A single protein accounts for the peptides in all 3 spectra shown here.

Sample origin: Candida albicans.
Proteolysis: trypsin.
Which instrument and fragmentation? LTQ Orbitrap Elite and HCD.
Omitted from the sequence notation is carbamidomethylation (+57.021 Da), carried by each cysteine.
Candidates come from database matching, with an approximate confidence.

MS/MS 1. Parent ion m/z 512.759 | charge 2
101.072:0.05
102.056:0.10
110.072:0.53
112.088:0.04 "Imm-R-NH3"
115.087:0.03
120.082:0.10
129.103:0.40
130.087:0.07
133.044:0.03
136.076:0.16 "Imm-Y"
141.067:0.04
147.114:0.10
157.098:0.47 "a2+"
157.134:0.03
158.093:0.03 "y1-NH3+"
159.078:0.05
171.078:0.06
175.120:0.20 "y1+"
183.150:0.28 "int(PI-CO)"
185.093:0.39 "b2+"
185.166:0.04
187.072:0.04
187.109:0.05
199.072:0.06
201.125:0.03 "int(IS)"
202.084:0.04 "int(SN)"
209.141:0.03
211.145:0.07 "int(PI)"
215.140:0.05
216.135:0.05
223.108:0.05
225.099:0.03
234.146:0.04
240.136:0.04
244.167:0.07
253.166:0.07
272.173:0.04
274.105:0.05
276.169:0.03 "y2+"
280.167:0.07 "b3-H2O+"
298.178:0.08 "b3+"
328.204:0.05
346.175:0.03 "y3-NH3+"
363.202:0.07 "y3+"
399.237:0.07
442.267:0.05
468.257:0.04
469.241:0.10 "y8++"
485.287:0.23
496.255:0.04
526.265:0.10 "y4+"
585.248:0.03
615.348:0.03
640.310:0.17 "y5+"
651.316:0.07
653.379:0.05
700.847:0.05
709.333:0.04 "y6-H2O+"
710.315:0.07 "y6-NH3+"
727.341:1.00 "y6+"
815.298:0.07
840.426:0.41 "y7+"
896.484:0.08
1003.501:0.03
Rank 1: SPISNYSTR
Reliability: 99%

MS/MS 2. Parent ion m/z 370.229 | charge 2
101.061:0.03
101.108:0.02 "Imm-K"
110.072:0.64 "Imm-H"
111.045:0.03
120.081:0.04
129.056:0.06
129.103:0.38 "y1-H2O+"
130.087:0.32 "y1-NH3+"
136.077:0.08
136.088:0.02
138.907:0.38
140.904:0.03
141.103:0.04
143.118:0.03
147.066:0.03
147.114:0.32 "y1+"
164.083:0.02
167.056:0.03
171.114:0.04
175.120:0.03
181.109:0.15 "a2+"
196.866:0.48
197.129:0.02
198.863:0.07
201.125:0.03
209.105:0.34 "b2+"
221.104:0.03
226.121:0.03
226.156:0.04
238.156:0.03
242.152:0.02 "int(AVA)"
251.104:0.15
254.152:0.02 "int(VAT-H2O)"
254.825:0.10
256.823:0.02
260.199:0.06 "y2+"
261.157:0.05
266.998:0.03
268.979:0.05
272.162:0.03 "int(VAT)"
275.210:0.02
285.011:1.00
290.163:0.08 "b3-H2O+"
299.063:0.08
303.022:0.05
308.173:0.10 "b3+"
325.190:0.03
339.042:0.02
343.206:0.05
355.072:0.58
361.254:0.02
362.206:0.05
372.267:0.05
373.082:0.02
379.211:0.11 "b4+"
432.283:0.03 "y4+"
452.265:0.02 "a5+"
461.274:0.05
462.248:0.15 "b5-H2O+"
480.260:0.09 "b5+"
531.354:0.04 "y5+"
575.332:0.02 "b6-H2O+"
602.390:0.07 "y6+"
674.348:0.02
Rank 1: HAVATLK
Reliability: 99%

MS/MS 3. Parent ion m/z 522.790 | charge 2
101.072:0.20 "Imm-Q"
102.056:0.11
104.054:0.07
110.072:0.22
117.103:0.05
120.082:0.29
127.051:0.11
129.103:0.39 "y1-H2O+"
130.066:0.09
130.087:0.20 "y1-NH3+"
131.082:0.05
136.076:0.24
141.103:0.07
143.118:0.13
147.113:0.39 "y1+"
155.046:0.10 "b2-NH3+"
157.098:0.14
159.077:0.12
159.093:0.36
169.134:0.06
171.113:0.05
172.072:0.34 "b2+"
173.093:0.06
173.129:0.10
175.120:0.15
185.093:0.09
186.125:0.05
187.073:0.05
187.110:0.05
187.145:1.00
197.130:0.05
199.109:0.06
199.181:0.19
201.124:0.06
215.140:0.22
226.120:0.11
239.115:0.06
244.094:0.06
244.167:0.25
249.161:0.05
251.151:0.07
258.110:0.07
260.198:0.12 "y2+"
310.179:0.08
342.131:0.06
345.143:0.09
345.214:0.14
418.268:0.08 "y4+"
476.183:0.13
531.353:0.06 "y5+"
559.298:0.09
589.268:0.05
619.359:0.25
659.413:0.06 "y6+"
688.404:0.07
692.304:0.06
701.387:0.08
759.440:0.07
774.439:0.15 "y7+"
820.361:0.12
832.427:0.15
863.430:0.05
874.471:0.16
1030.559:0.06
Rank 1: GNVDQLSALK
Reliability: 99%

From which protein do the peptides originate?
tRNA threonylcarbamoyladenosine dehydratase (HMA1, A0A1D8PG18).

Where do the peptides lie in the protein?
HAVATLK (115-121), GNVDQLSALK (266-275), SPISNYSTR (361-369).

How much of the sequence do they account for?
They account for 26 of the protein's 434 residues (6%).